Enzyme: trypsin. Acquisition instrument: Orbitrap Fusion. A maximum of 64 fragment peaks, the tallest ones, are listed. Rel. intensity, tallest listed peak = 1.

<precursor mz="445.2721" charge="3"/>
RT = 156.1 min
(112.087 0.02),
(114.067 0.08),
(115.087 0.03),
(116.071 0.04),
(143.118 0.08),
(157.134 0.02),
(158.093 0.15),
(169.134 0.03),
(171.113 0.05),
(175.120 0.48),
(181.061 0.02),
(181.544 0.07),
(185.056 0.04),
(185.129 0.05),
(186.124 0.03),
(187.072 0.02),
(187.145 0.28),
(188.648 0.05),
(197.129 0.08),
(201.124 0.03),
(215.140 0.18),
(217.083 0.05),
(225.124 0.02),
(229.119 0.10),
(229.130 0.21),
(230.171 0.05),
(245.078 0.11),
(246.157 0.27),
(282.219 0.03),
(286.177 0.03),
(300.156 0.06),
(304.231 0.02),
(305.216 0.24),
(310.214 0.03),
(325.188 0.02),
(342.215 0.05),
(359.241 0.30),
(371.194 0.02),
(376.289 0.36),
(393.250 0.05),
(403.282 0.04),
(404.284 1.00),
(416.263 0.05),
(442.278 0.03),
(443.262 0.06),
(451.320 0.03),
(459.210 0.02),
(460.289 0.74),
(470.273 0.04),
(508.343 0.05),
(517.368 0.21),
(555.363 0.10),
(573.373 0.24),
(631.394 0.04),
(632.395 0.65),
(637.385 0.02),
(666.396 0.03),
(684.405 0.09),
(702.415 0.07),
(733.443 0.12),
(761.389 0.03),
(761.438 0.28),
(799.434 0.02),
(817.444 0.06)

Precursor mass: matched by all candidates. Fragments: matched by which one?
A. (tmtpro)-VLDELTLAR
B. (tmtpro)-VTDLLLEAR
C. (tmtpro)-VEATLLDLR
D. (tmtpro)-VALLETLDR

Select A ((tmtpro)-VLDELTLAR).

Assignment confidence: confident, 99%
Marked peaks: 175.12 -> y(1) | 246.16 -> y(2) | 359.24 -> y(3) | 460.29 -> y(4) | 573.37 -> y(5) | 702.42 -> y(6) | 817.44 -> y(7) | 404.28 -> b(1) | 517.37 -> b(2) | 632.40 -> b(3) | 761.44 -> b(4) | 158.09 -> y(1)-NH3 | 229.13 -> y(2)-NH3 | 342.22 -> y(3)-NH3 | 442.28 -> y(4)-H2O | 443.26 -> y(4)-NH3 | 555.36 -> y(5)-H2O | 684.41 -> y(6)-H2O | 799.43 -> y(7)-H2O | 376.29 -> a(1) | 733.44 -> a(4) | 157.13 -> internal-LA-CO | 185.13 -> internal-LA | 187.15 -> internal-LT-CO | 197.13 -> internal-LT-H2O | 201.12 -> internal-LD-CO | 215.14 -> internal-LT | 217.08 -> internal-DE-CO | 229.12 -> internal-LD | 245.08 -> internal-DE | 286.18 -> internal-TLA | 459.21 -> internal-DELT | 112.09 -> Imm-R-NH3 | 305.22 -> whole tag